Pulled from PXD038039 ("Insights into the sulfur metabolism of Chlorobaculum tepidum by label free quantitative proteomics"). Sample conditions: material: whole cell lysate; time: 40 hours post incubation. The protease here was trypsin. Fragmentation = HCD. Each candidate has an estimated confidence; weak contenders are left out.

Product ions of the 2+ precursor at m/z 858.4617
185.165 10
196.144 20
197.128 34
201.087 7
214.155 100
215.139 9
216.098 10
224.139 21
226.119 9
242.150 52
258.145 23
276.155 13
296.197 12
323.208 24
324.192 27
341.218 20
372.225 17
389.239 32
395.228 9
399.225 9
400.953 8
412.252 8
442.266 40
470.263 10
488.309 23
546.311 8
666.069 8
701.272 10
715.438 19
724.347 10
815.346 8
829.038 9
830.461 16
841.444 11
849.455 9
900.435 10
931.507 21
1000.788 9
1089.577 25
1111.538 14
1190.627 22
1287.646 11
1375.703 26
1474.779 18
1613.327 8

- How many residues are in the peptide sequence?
  Residue count: 17.

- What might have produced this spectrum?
  QIVANTGTTDGAVVLEK
Probability: 0.99

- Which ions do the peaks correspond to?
  y2 276.155
y3 389.239
y4 488.309
y7 715.438
y8 830.461
y9 931.507
y11 1089.577
y12 1190.627
y14 1375.703
y15 1474.779
b2 242.150
b3 341.218
b4 412.252
y2-H2O 258.145
y13-NH3 1287.646
b2-H2O 224.139
b3-H2O 323.208
b3-NH3 324.192
b4-NH3 395.228
b12-H2O 1111.538
a2 214.155
p-H2O(2+) 849.455
int. NT 216.098

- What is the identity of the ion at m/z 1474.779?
  For m/z 1474.779, the assignment is y15: the last 15 residues (VANTGTTDGAVVLEK), charge 1+.

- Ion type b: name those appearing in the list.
  b2, b3 and b4.